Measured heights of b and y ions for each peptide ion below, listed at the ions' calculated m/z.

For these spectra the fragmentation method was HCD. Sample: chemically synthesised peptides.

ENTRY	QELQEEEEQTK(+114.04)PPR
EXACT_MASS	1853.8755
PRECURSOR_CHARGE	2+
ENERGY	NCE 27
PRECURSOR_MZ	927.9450
mz | height | annotation
:-: | :-: | :-:
369.2245 | 1000 | y3
1356.6390 | 240 | y10
1227.5964 | 220 | y9
1098.5538 | 190 | y8
712.4100 | 160 | y5
258.1085 | 150 | b2
371.1925 | 150 | b3
969.5112 | 140 | y7
840.4686 | 130 | y6
611.3624 | 120 | y4
1484.6976 | 110 | y11
799.3945 | 80 | y12++
1486.6656 | 80 | b11
175.1190 | 50 | y1
272.1717 | 50 | y2
499.2511 | 50 | b4
1597.7816 | 50 | y12
628.2937 | 40 | b5
742.8524 | 30 | y11++
757.3363 | 30 | b6
886.3788 | 30 | b7
1143.4800 | 30 | b9
1015.4214 | 20 | b8
1244.5277 | 20 | b10
678.8231 | 10 | y10++
863.9158 | 10 | y13++
//

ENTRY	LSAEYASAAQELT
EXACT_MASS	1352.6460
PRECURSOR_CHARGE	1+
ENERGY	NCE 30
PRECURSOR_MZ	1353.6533
mz | height | annotation
:-: | :-: | :-:
635.3035 | 1000 | b6
793.3727 | 940 | b8
401.2031 | 880 | b4
864.4098 | 680 | b9
564.2664 | 640 | b5
1121.5110 | 640 | b11
722.3356 | 580 | b7
992.4683 | 300 | b10
272.1605 | 260 | b3
490.2508 | 260 | y4
719.3570 | 160 | y7
201.1234 | 140 | b2
632.3250 | 100 | y6
233.1496 | 80 | y2
362.1922 | 80 | y3
561.2878 | 80 | y5
790.3941 | 80 | y8
120.0655 | 60 | y1
1234.5950 | 60 | b12
//

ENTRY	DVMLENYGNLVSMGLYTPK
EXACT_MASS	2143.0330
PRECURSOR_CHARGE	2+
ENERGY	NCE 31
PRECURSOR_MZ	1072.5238
mz | height | annotation
:-: | :-: | :-:
896.4546 | 1000 | y8
346.1431 | 846 | b3
1279.6715 | 846 | y12
215.1026 | 769 | b2
244.1656 | 731 | y2
995.5230 | 654 | y9
345.2133 | 539 | y3
678.3821 | 423 | y6
1442.7349 | 308 | y13
1556.7777 | 308 | y14
508.2766 | 269 | y4
459.2272 | 231 | b4
1108.6071 | 231 | y10
809.4226 | 192 | y7
865.3760 | 192 | b7
1222.6500 | 192 | y11
1685.8203 | 192 | y15
1149.5245 | 154 | b10
147.1128 | 115 | y1
588.2698 | 77 | b5
//

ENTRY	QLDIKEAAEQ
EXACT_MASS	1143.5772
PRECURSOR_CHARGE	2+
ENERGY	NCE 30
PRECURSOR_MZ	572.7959
mz | height | annotation
:-: | :-: | :-:
147.0764 | 1000 | y1
903.4418 | 230 | y8
675.3308 | 200 | y6
357.1768 | 190 | b3
242.1499 | 170 | b2
869.4727 | 160 | b8
998.5153 | 150 | b9
788.4149 | 120 | y7
470.2609 | 80 | b4
798.4356 | 80 | b7
276.1190 | 50 | y2
727.3985 | 40 | b6
1016.5259 | 40 | y9
347.1561 | 30 | y3
547.2358 | 20 | y5
508.7666 | 10 | y9++
598.3559 | 10 | b5
//

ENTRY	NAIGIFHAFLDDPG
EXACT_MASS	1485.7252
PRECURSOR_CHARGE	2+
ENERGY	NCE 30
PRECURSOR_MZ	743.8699
mz | height | annotation
:-: | :-: | :-:
173.0921 | 1000 | y2
1314.6477 | 260 | b12
186.0873 | 230 | b2
299.1714 | 180 | b3
288.1190 | 140 | y3
1188.5684 | 110 | y11
971.5098 | 100 | b9
824.4413 | 80 | b8
1199.6207 | 70 | b11
356.1928 | 60 | b4
753.4042 | 60 | b7
1084.5939 | 50 | b10
1301.6525 | 40 | y12
469.2769 | 30 | b5
616.3453 | 30 | b6
1018.4629 | 30 | y9
//

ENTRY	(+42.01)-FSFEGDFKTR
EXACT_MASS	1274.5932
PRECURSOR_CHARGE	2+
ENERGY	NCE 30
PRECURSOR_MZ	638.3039
mz | height | annotation
:-: | :-: | :-:
543.7643 | 1000 | y9++
277.1183 | 550 | b2
723.3784 | 520 | y6
500.2484 | 440 | y8++
852.4210 | 390 | y7
551.3300 | 250 | y4
276.1666 | 180 | y2
426.7141 | 170 | y7++
1086.5215 | 170 | y9
999.4894 | 140 | y8
424.1867 | 130 | b3
175.1190 | 100 | y1
362.1928 | 90 | y6++
404.2616 | 90 | y3
666.3569 | 70 | y5
553.2293 | 50 | b4
//